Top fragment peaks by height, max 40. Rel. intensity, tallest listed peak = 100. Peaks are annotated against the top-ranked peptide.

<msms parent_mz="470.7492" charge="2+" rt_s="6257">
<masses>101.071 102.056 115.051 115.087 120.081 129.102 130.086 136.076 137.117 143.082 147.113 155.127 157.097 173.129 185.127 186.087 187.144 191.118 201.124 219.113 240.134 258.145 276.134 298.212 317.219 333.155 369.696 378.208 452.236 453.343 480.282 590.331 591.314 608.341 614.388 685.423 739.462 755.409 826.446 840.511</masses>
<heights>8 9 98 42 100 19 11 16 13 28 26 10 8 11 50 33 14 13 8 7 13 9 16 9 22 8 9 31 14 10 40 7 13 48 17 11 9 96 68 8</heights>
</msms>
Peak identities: y1 +K = 147.113, y3 +GI = 317.219, y4 +Y = 480.282, y5 +Q = 608.341, y6 +F = 755.409, y6++ = 378.208, y7 +A = 826.446, b1 +(+43.01)-A = 115.051, b2 +A = 186.087, b3 +F = 333.155, y1-H2O = 129.102, y1-NH3 = 130.086, y5-NH3 = 591.314, y6-NH3++ = 369.696, int. AF-CO = 191.118, int. AF = 219.113, int. FQ = 276.134, immonium Q = 101.071, immonium F = 120.081, immonium Y = 136.076
Proposed peptide: (+43.01)-AAFQYGIK
P(correct): 99%
Close rivals: -
Molecular formula: C44H65N11O12 | Theoretical neutral mass: 939.4814 Da | Protein: Protein Red (IK, Q13123) | Protein positions: 502-509 | Protein's organism: Homo sapiens | Residues the ladder does not order: G6-I7

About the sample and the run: The sample under study is from Homo sapiens. Proteolytic enzyme: trypsin. Tandem mass spectra were obtained by HCD.